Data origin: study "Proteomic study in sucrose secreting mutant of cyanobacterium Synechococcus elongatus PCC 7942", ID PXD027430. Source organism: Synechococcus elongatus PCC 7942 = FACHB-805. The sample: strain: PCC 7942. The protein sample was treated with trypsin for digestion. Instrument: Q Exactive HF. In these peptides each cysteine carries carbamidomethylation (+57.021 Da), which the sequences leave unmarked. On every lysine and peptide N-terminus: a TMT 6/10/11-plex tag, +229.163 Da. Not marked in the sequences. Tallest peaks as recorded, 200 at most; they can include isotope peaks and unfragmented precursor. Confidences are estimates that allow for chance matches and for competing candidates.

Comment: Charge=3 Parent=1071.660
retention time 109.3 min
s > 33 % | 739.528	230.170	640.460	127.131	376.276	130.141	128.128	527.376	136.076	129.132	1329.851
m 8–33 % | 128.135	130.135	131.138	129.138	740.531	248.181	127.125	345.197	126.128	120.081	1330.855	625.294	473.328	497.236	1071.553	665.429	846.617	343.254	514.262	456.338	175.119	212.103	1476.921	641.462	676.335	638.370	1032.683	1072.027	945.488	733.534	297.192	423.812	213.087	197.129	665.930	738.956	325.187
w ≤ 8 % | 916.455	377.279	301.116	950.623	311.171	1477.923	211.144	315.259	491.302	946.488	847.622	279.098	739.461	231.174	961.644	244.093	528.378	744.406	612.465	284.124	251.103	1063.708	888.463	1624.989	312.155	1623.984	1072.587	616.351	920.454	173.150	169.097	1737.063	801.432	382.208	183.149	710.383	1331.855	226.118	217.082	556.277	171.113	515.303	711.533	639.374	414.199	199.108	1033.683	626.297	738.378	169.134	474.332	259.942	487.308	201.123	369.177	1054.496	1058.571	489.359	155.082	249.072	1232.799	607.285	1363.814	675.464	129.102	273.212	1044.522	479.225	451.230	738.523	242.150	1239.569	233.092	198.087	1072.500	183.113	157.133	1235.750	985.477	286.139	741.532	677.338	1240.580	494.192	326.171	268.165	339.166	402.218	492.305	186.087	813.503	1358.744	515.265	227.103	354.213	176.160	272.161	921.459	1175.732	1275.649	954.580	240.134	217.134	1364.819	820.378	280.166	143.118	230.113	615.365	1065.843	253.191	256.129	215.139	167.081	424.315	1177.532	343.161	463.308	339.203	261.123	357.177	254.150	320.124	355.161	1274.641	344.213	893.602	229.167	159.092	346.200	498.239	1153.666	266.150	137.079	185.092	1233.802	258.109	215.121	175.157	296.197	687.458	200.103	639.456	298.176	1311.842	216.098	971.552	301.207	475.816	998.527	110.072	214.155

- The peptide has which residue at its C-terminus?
  Lysine (K)

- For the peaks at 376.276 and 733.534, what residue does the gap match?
  The match is lysine (K) with a TMT 6/10/11-plex tag: gap 357.258, residue mass 357.258.

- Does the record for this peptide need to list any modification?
  No, there is none to report.

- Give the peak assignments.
  376.276 [y_1] | 733.534 [y_2] | 846.617 [y_3] | 423.812 [y_3 2+] | 961.644 [y_4] | 1032.683 [y_5] | 1232.799 [y_7] | 1329.851 [y_8] | 665.429 [y_8 2+] | 738.956 [y_9 2+] | 1623.984 [y_10] | 343.254 [b_1] | 456.338 [b_2] | 527.376 [b_3] | 640.460 [b_4] | 739.528 [b_5] | 893.602 [b_7] | 950.623 [b_8] | 1063.708 [b_9] | 1235.750 [b_11] | 1363.814 [b_12] | 1737.063 [b_15] | 1311.842 [y_8-H2O] | 315.259 [a_1] | 612.465 [a_4] | 711.533 [a_5] | 143.118 [int(GI-CO)] | 155.082 [int(PG)] | 169.134 [int(VP-CO)] | 171.113 [int(GI)] | 183.113 [int(TV-H2O)] | 197.129 [int(VP)] | 199.108 [int(PT)] | 201.123 [int(TV)] | 212.103 [int(PGG)] | 214.155 [int(QI-CO)] | 216.098 [int(DQ-CO)] | 242.150 [int(QI)] | 244.093 [int(DQ)] | 254.150 [int(VPG)] | 272.161 [int(TVA)] | 280.166 [int(PTV-H2O)] | 286.139 [int(IGD)] | 298.176 [int(PTV)] | 301.116 [int(GDQ)] | 311.171 [int(VPGG)] | 325.187 [int(PGGI)] | 343.161 [int(GIGD)] | 357.177 [int(DQI)] | 382.208 [int(PGGIG)] | 414.199 [int(IGDQ)] | 497.236 [int(PGGIGD)] | 120.081 [F immonium] | 230.170 [intact tag] | 126.128 [reporter ion] | 127.125 [reporter ion] | 127.131 [reporter ion] | 128.128 [reporter ion] | 128.135 [reporter ion] | 129.132 [reporter ion] | 129.138 [reporter ion] | 130.135 [reporter ion] | 130.141 [reporter ion] | 131.138 [reporter ion] | 231.174 [intact tag 13C] | 377.279 [y_1 13C] | 424.315 [y_3 2+ 13C] | 498.239 [int(PGGIGD) 13C] | 528.378 [b_3 13C] | 641.462 [b_4 13C] | 665.930 [y_8 2+ 13C] | 739.461 [y_9 2+ 13C] | 740.531 [b_5 13C] | 741.532 [b_5 13C2] | 847.622 [y_3 13C] | 1033.683 [y_5 13C] | 1233.802 [y_7 13C] | 1330.855 [y_8 13C] | 1331.855 [y_8 13C2] | 1364.819 [b_12 13C] | 1624.989 [y_10 13C]

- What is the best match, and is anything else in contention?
  ILALVPGGIGDQILFFPTVADLKK
Assignment confidence: secure